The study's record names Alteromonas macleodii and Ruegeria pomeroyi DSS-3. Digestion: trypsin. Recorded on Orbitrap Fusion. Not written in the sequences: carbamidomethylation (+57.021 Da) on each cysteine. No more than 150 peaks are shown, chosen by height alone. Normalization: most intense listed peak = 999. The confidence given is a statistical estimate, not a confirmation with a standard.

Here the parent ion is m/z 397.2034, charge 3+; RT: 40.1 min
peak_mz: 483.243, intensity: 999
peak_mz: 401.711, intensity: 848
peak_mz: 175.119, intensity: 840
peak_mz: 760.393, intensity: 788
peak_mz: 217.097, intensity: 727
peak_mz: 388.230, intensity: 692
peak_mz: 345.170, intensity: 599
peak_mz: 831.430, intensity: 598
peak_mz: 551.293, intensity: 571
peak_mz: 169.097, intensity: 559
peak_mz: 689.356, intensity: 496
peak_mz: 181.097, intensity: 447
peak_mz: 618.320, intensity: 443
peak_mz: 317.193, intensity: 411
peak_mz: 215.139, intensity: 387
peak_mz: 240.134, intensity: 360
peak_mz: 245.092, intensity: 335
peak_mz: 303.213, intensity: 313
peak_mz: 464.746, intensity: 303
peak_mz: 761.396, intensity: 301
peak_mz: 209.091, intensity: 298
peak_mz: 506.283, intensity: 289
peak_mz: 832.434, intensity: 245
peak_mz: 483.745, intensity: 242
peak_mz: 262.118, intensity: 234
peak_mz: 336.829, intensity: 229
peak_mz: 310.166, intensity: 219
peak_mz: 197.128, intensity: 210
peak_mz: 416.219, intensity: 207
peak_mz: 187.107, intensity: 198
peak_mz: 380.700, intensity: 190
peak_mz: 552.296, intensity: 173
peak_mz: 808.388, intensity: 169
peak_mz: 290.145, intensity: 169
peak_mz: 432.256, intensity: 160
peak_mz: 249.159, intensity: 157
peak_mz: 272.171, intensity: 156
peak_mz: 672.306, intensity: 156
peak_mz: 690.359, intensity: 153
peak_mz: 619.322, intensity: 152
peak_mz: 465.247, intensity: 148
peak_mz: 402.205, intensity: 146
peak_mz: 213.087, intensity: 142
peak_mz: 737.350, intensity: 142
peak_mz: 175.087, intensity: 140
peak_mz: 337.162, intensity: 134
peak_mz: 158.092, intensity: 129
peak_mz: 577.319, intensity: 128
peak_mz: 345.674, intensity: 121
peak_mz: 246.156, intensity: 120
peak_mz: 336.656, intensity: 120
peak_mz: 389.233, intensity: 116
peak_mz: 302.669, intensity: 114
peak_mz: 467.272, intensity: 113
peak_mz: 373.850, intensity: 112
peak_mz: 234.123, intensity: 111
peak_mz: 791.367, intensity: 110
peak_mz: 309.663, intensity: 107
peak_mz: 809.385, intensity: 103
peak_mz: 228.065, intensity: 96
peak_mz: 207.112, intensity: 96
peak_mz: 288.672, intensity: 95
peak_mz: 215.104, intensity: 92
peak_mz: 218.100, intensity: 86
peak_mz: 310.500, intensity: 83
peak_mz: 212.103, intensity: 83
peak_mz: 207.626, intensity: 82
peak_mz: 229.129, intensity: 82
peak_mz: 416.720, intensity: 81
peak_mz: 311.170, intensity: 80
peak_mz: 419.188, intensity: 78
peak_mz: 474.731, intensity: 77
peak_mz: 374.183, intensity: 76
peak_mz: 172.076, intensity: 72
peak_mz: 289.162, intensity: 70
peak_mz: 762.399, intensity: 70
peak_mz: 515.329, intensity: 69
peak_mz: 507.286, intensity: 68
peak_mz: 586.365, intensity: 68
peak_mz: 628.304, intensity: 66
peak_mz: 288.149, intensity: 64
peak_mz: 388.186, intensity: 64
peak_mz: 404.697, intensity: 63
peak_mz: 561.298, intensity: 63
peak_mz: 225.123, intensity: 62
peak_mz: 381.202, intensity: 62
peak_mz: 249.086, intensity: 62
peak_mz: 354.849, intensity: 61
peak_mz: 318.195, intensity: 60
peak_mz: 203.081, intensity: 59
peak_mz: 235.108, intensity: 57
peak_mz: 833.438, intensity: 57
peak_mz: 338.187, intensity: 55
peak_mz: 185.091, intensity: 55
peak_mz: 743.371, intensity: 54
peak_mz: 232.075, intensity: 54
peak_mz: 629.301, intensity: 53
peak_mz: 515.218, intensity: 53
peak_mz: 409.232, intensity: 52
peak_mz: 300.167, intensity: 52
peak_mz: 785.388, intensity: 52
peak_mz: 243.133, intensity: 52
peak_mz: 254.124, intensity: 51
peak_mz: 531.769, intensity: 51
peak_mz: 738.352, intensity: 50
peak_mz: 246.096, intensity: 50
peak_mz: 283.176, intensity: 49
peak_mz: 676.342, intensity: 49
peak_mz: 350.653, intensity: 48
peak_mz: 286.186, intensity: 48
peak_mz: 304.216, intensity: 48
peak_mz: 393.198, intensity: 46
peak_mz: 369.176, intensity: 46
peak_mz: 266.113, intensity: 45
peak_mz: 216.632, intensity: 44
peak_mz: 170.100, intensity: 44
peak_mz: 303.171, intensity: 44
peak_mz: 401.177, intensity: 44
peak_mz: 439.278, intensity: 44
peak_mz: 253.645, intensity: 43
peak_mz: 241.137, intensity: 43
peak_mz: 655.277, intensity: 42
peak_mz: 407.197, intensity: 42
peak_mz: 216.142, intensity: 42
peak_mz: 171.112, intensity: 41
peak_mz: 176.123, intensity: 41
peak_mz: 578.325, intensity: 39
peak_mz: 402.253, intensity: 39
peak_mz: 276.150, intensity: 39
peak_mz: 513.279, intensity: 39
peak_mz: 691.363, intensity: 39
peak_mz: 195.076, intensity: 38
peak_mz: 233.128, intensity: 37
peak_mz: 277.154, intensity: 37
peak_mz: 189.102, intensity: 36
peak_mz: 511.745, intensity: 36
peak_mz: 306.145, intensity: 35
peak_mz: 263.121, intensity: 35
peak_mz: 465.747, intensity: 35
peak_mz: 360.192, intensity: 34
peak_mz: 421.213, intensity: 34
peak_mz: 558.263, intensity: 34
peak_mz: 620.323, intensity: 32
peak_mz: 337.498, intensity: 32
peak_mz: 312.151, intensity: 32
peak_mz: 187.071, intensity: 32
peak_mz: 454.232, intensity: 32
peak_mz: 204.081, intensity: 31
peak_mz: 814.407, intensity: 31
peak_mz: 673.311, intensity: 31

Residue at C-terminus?
Arginine [R].

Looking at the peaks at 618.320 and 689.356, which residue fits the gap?
The gap equals 71.036 and corresponds to alanine (A), which has a residue mass of 71.037.

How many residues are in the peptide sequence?
It contains 11 residues.

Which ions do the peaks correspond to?
175.12 [y1 +R], 303.21 [y2 +K], 432.26 [y3 +E], 216.63 [y3++], 561.30 [y4 +E], 618.32 [y5 +G], 309.66 [y5++], 689.36 [y6 +A], 760.39 [y7 +A], 380.70 [y7++], 831.43 [y8 +A], 416.22 [y8++], 464.75 [y9++ +P], 310.17 [y9+++], 262.12 [b2 +FN], 158.09 [y1-NH3], 286.19 [y2-NH3], 207.63 [y3-H2O++], 743.37 [y7-NH3], 814.41 [y8-NH3], 245.09 [b2-NH3], 234.12 [a2], 240.13 [int PAA], 311.17 [int PAAA], 176.12 [y1 iso1], 241.14 [int PAA iso1], 246.10 [b2-NH3 iso1], 263.12 [b2 iso1], 304.22 [y2 iso1], 310.50 [y9+++ iso1], 381.20 [y7++ iso1], 416.72 [y8++ iso1], 465.25 [y9++ iso1], 465.75 [y9++ iso2], 619.32 [y5 iso1], 620.32 [y5 iso2], 690.36 [y6 iso1], 691.36 [y6 iso2], 761.40 [y7 iso1], 762.40 [y7 iso2], 832.43 [y8 iso1], 833.44 [y8 iso2]

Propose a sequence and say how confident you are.
FNPAAAGEEKR - confident
Likely co-fragmented peptide: APDVACAPHPR (3+, m/z 397.53): 169.10 [b2], 272.17 [y2], 409.23 [y3], 454.23 [b5], 506.28 [y4], 577.32 [y5], 737.35 [y6], 808.39 [y7]